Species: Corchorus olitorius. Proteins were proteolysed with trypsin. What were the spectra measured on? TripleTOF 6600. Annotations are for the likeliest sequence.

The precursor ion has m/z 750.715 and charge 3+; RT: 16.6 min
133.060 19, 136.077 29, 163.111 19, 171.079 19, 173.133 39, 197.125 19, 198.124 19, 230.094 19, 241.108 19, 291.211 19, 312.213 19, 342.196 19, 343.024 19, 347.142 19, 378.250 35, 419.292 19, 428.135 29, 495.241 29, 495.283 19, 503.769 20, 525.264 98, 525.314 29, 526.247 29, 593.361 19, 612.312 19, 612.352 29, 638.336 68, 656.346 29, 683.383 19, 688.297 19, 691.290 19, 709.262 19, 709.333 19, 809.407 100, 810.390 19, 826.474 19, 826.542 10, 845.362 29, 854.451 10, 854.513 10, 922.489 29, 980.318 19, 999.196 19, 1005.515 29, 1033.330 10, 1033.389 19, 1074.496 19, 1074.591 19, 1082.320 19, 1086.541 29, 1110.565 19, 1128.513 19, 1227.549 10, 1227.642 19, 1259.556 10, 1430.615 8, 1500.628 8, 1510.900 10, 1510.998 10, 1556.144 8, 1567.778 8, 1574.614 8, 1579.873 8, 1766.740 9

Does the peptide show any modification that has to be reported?
Yes, list an iTRAQ 4-plex tag on the N-terminus and an iTRAQ 4-plex tag on K20.

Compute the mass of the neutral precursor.
2249.123 Da [(m/z − 1.00728) × 3].

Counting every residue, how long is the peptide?
20 residues in total.

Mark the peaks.
y1 291.211, y2 378.250, y3 525.314, y4 612.352, y5 683.383, y5^2+ 342.196, y10 1128.513, y11 1227.642, b4 525.264, b5 638.336, b7 809.407, b8 922.489, b15 1567.778, y16-H2O^2+ 854.451, b9-H2O 1005.515, b9-NH3^2+ 503.769

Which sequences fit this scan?
(+144.10)-HAGDLGNITVGDDGTASFSK(+144.10) - 0.99